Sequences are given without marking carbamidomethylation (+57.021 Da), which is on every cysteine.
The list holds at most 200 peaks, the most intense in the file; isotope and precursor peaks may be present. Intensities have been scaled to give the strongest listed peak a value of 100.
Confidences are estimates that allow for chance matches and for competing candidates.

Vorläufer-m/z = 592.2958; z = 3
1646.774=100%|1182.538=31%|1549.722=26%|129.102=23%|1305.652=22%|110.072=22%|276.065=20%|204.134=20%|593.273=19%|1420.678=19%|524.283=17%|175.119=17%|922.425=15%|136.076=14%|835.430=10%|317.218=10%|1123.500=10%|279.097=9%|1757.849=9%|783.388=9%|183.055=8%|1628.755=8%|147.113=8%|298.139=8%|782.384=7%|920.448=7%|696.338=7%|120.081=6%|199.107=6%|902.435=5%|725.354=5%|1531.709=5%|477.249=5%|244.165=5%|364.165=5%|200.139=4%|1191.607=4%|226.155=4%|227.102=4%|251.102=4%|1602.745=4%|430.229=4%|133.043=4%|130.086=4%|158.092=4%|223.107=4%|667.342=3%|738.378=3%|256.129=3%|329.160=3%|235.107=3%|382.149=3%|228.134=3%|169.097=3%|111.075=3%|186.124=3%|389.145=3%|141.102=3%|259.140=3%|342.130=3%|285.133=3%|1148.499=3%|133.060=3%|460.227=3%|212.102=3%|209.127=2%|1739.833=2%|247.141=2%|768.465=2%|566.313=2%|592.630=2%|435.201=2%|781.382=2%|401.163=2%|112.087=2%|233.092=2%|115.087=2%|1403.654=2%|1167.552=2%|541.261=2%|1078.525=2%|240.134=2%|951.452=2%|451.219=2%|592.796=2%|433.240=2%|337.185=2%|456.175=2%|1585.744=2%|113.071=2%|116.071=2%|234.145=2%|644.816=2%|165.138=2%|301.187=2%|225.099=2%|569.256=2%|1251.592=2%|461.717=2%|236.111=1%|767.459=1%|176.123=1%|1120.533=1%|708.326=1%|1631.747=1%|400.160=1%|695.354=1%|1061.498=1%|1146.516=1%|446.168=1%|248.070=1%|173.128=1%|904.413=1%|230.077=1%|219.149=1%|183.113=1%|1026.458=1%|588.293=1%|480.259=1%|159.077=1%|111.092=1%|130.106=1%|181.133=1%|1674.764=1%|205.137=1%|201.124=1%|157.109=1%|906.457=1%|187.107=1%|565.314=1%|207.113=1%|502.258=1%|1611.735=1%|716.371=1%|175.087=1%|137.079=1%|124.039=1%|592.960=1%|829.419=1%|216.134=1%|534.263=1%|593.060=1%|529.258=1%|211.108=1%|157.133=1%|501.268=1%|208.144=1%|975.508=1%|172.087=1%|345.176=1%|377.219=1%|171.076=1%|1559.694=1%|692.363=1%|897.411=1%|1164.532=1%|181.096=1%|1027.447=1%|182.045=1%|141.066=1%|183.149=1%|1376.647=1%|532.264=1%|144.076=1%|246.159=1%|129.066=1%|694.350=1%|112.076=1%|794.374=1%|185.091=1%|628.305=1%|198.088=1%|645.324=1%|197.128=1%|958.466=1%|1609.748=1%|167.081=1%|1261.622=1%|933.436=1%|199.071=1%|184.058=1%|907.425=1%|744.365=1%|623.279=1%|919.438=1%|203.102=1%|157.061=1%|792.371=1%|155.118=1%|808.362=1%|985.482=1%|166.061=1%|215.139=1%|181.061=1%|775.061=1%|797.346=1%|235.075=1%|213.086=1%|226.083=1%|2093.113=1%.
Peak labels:
* 175.119 = y1
* 524.283 = y4
* 922.425 = y8
* 461.717 = y8 2+
* 1078.525 = y9
* 1191.607 = y10
* 1305.652 = y11
* 1420.678 = y12
* 1549.722 = y13
* 1646.774 = y14
* 226.155 = b2
* 1251.592 = b11
* 157.109 = y1-H2O
* 158.092 = y1-NH3
* 259.140 = y2-NH3
* 904.413 = y8-H2O
* 1061.498 = y9-NH3
* 644.816 = y11-NH3 2+
* 1403.654 = y12-NH3
* 1531.709 = y13-H2O
* 1628.755 = y14-H2O
* 208.144 = b2-H2O
* 209.127 = b2-NH3
* 337.185 = b3-H2O
* 169.097 = b3-H2O 2+
* 227.102 = b4-NH3 2+
* 792.371 = b14-NH3 2+
* 185.091 = int. TT-H2O
* 200.139 = int. NL-CO
* 203.102 = int. TT
* 228.134 = int. NL
* 230.077 = int. DN
* 342.130 = int. PED
* 456.175 = int. PEDN
* 569.256 = int. PEDNL
* 725.354 = int. PEDNLR
* 112.087 = Imm-R-NH3
* 120.081 = Imm-F
* 176.123 = y1 M+1
Sequence: KPEDNLRPEGDFTTR (confident, 99%)
Mods: none
Elemental formula: C75H119N23O27
Intensity explained: 39%
Residues the ladder does not order: P8-D11, F12-T14

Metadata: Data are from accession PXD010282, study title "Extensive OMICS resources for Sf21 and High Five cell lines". The study covers Spodoptera frugiperda and Trichoplusia ni. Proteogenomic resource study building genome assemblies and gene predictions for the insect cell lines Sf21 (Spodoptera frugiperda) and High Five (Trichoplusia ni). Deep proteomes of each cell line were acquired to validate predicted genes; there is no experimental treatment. Sample conditions: strain: Sf21; material: cells; extract: tryptic peptides, high pH reversed-phase prefractionated; method: MaxQuant Andromeda peak list, HCD FTMS. Proteins were subjected to digestion with trypsin. Peaks come from MaxQuant's processed lists, in which most multiply charged fragments are given as 1+.